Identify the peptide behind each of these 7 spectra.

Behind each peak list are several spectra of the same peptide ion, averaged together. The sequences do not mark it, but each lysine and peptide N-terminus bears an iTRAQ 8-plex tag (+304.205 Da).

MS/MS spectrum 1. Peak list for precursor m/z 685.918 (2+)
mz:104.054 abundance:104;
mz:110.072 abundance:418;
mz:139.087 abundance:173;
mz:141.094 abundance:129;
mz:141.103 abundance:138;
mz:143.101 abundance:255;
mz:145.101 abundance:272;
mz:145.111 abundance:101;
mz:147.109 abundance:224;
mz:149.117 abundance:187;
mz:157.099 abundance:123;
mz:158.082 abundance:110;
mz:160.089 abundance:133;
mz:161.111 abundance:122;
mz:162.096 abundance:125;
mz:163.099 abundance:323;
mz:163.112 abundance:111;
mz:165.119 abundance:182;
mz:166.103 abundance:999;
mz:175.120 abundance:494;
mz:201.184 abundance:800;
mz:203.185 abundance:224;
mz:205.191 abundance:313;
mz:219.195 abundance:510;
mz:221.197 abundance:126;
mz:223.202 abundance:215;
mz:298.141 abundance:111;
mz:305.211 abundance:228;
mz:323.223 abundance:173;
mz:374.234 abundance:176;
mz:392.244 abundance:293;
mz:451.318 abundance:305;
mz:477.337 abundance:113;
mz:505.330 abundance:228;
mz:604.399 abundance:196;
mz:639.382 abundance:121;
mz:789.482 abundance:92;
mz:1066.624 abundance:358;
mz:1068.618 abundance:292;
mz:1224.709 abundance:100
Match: SLVQGMK, probability 0.90
Assigned peaks: {"imm(M)": 104.05, "whole tag": 305.21, "b1": 392.24, "y1": 451.32, "a2": 477.34, "b2": 505.33, "b3": 604.40, "y3": 639.38, "b5": 789.48}

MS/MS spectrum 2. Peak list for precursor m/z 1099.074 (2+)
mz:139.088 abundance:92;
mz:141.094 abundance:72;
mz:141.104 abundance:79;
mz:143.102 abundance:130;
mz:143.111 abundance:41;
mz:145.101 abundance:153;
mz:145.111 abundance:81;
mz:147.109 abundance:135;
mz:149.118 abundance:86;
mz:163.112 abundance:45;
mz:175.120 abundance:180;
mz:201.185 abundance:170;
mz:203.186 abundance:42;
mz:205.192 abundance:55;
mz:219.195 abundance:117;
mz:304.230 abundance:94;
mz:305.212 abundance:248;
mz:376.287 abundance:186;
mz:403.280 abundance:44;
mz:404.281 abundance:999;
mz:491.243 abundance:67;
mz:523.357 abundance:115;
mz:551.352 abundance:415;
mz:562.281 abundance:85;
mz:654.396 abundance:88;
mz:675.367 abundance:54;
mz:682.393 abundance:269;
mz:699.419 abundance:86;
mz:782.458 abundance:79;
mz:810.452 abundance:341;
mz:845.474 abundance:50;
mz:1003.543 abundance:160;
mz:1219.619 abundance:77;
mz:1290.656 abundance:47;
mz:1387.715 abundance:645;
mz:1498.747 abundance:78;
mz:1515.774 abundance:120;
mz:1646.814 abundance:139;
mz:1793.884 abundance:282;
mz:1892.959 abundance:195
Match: VFMQPASEGTGIIAGGAMR, probability 0.99
Assigned peaks: {"y1": 175.12, "whole tag": 305.21, "a1": 376.29, "b1": 404.28, "y5": 491.24, "a2": 523.36, "b2": 551.35, "y6": 562.28, "a3": 654.40, "y7": 675.37, "b3": 682.39, "a4": 782.46, "b4": 810.45, "y9": 845.47, "y11": 1003.54, "y13": 1219.62, "y14": 1290.66, "y15": 1387.72, "y16-NH3": 1498.75, "y16": 1515.77, "y17": 1646.81, "y18": 1793.88}

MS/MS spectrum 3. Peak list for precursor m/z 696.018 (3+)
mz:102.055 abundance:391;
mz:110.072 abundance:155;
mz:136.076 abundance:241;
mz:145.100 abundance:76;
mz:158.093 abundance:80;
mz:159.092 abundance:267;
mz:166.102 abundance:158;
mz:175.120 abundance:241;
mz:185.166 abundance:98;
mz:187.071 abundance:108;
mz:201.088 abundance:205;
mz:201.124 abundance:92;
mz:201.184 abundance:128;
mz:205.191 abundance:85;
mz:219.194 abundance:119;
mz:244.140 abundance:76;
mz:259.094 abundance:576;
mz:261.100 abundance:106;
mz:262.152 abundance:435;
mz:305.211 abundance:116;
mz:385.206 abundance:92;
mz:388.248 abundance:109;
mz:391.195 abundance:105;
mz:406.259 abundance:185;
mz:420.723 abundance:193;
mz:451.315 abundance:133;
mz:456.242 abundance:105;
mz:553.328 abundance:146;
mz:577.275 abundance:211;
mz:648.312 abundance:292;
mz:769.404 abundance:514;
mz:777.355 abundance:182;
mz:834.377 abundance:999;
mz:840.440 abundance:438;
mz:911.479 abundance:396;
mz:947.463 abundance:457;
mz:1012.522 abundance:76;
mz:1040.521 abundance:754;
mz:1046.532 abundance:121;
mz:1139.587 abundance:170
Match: TFTDAAEVIGEAWESR, probability 0.99
Assigned peaks: {"imm(E)": 102.06, "y1-NH3": 158.09, "imm(W)": 159.09, "y1": 175.12, "internal-DA": 187.07, "internal-AE": 201.09, "y2-H2O": 244.14, "y2": 262.15, "whole tag": 305.21, "y3": 391.20, "b1": 406.26, "b2": 553.33, "y4": 577.28, "y5": 648.31, "b4": 769.40, "y6": 777.36, "y7": 834.38, "b5": 840.44, "b6": 911.48, "y8": 947.46, "a7": 1012.52, "b7": 1040.52, "y9": 1046.53, "b8": 1139.59}

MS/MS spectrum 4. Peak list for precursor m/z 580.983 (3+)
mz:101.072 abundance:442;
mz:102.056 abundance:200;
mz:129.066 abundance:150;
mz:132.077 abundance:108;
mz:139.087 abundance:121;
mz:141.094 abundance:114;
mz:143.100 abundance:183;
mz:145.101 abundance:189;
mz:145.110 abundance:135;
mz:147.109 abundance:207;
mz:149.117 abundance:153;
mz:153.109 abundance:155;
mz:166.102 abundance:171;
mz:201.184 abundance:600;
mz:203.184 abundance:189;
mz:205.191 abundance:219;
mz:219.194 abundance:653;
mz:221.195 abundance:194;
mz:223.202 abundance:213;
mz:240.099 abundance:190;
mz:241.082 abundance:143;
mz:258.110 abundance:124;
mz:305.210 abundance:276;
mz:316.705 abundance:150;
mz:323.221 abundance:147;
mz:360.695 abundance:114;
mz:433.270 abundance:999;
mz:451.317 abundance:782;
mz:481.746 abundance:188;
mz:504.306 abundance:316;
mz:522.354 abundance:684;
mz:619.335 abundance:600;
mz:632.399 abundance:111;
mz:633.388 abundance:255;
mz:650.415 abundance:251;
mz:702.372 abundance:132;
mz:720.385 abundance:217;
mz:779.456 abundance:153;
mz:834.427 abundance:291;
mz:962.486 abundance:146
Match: QADTNQEQAK, probability 0.99
Assigned peaks: {"imm(Q)": 101.07, "imm(E)": 102.06, "internal-QE-H2O": 240.10, "internal-QE": 258.11, "whole tag": 305.21, "b1": 433.27, "y1": 451.32, "b2": 504.31, "y2": 522.35, "b3": 619.34, "y3-H2O": 632.40, "y3-NH3": 633.39, "y3": 650.42, "b4-H2O": 702.37, "b4": 720.39, "y4": 779.46, "b5": 834.43, "b6": 962.49}

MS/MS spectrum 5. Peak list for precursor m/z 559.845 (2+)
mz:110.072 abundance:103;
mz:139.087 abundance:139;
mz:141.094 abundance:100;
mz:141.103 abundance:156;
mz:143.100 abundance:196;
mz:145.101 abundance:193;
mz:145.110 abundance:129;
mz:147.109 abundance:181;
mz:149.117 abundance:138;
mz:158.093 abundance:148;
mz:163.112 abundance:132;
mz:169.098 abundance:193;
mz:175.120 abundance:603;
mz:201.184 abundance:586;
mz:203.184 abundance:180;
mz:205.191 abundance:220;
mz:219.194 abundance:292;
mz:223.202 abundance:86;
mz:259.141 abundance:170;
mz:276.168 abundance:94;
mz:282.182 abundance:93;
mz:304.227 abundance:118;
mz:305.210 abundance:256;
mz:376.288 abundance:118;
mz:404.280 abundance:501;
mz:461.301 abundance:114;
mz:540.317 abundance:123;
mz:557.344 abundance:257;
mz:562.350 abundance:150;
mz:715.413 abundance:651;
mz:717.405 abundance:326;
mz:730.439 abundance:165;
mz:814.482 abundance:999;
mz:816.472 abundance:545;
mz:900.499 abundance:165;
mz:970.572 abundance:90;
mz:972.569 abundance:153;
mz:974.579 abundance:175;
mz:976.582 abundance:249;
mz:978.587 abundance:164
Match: VGTPAITR, probability 0.99
Assigned peaks: {"y1-NH3": 158.09, "y1": 175.12, "y2-NH3": 259.14, "y2": 276.17, "internal-PAI": 282.18, "whole tag": 305.21, "a1": 376.29, "b1": 404.28, "b2": 461.30, "y5-NH3": 540.32, "y5": 557.34, "b3": 562.35, "y7": 715.41, "b5": 730.44}

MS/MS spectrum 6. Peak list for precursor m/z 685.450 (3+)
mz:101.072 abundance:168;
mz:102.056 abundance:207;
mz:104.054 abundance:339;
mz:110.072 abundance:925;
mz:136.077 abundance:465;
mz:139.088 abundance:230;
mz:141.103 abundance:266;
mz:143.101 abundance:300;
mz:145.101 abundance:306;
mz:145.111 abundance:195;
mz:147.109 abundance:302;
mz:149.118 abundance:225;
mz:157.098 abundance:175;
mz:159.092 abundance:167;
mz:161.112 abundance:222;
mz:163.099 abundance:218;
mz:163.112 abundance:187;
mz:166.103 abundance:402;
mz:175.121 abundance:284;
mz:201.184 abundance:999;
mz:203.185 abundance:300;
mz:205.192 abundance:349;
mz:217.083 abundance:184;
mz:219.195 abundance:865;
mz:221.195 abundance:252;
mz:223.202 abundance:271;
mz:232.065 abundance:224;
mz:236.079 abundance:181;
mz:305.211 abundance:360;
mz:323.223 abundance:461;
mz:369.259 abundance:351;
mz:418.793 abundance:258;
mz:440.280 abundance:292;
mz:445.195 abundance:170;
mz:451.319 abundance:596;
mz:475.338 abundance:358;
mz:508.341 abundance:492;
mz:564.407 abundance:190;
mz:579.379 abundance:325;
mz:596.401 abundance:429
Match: KVLLEIADLK, probability 0.99
Assigned peaks: {"imm(E)": 102.06, "whole tag": 305.21, "b1²⁺": 369.26, "b2²⁺": 418.79, "y1": 451.32, "b3²⁺": 475.34, "y2": 564.41, "b5²⁺": 596.40}

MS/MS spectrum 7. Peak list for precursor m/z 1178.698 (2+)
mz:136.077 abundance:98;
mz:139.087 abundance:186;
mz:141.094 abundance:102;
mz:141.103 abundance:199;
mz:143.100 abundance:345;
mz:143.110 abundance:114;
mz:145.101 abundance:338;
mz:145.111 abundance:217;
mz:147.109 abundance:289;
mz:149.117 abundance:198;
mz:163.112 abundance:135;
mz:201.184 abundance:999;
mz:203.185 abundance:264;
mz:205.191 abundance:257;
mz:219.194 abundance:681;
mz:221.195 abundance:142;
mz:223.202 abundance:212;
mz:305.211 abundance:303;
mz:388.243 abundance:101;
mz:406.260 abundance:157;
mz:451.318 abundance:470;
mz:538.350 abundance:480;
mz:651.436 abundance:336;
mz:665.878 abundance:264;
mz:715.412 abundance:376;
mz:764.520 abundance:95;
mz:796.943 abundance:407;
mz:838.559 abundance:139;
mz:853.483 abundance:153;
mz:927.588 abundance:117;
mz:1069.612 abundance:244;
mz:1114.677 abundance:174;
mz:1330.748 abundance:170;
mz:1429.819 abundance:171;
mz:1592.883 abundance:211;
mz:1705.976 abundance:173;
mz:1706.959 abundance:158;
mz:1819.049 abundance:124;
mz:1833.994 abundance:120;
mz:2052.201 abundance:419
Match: TKFESEVYILSK, probability 0.99
Assigned peaks: {"imm(Y)": 136.08, "whole tag": 305.21, "b1": 406.26, "y1": 451.32, "y2": 538.35, "y3": 651.44, "b6²⁺": 665.88, "b7²⁺": 715.41, "y4": 764.52, "b8²⁺": 796.94, "b2": 838.56, "b9²⁺": 853.48, "y5": 927.59, "b4": 1114.68, "b6": 1330.75, "b7": 1429.82, "b8": 1592.88, "b9": 1705.98, "b9 13C": 1706.96, "b10": 1819.05}

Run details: Sample from Escherichia coli. The peptide ions were fragmented by HCD.